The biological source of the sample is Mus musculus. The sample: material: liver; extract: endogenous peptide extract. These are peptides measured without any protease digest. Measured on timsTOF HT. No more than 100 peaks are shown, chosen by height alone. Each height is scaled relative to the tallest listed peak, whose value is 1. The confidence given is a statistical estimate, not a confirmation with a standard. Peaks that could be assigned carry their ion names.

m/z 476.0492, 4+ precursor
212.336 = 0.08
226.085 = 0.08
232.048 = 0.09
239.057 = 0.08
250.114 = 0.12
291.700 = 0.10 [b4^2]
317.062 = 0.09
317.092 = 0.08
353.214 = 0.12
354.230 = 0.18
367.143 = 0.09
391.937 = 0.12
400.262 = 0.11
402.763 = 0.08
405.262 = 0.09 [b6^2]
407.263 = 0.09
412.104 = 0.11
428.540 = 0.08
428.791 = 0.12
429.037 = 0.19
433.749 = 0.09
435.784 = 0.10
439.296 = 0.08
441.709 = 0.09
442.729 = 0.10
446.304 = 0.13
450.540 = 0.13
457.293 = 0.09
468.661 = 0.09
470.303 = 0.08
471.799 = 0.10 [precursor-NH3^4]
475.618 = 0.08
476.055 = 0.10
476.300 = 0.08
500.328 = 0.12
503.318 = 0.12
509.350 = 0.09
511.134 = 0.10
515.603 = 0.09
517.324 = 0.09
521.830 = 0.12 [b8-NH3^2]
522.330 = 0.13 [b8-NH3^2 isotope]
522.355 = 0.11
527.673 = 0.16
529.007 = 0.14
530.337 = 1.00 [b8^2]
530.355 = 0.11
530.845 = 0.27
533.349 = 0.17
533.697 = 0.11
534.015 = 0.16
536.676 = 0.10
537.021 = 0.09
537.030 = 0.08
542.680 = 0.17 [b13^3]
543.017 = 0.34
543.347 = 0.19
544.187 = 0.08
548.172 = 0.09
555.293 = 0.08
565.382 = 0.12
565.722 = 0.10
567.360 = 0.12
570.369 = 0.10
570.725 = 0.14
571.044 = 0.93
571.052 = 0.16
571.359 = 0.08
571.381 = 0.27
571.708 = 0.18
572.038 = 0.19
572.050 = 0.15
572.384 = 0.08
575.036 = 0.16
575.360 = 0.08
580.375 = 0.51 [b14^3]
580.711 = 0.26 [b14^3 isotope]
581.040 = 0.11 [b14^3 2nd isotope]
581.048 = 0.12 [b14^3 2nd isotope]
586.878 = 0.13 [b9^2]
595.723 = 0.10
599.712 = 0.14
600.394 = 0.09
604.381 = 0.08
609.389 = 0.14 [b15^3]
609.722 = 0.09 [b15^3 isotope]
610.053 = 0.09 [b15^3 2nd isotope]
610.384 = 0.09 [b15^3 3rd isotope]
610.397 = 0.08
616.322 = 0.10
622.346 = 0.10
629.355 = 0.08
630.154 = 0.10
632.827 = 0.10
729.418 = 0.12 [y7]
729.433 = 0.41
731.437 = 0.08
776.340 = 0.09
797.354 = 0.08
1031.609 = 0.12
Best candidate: RRRLVQIHIPRLSISG
Confidence: probable
Modified residues: none | Elemental formula: C83H149N31O20 | Error: +4.3 ppm | Intensity explained: 24% | Backbone bonds with an ion: 7 of 15 | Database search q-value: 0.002 | Protein match: Alpha-1-antitrypsin 1-2 (Serpina1b, P22599) | Residues: 298-313 | Observed mass: 1900.168 Da | Stretches of unproven order: R1-L4, V5-Q6, I7-H8, P10-S13